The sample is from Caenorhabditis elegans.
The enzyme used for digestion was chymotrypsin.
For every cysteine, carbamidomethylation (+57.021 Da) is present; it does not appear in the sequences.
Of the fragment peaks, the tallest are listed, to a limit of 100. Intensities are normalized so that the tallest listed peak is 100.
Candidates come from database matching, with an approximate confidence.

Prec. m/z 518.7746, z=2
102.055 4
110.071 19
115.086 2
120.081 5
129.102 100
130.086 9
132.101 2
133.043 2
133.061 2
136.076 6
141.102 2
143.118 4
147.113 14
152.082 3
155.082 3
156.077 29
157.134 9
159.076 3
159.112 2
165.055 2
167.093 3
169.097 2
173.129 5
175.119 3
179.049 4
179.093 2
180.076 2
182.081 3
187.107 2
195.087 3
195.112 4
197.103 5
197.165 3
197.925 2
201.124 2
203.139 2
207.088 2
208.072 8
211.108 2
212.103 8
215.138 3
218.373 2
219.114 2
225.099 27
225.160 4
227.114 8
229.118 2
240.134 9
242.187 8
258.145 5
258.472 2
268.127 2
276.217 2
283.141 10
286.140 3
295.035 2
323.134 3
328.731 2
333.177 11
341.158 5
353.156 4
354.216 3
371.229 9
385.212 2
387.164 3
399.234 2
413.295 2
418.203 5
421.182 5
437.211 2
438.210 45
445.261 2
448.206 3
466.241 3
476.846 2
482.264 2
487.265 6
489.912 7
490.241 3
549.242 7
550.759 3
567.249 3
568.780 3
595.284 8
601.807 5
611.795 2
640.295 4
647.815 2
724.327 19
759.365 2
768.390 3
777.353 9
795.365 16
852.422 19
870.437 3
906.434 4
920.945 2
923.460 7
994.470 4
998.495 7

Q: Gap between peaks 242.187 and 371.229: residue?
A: Gap: 129.042 | Match: glutamate (E) | Residue mass: 129.043

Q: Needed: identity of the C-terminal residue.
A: Histidine, H.

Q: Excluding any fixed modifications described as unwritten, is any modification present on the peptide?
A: No, there is none to report.

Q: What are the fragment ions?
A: 156.077 y(1) +H; 227.114 y(2) +A; 341.158 y(3) +N; 438.210 y(4) +P; 567.249 y(5) +E; 795.365 y(7) +EV; 923.460 y(8) +K; 242.187 b(2) +LK; 371.229 b(3) +E; 421.182 y(4)-17; 549.242 y(5)-18; 777.353 y(7)-18; 906.434 y(8)-17; 225.160 b(2)-17; 283.141 internal PNA; 102.055 imm E; 110.071 imm H

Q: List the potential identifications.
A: LKEVEPNAH, 0.99

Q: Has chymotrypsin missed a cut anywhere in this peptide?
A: The missed-cleavage count is 1, with no cut after L1.

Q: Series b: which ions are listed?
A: b2 and b3.

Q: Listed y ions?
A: y1, y2, y3, y4, y5, y7 and y8.

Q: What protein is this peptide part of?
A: STI1 domain-containing protein (hip-1, G5EE04), residues 222 to 230.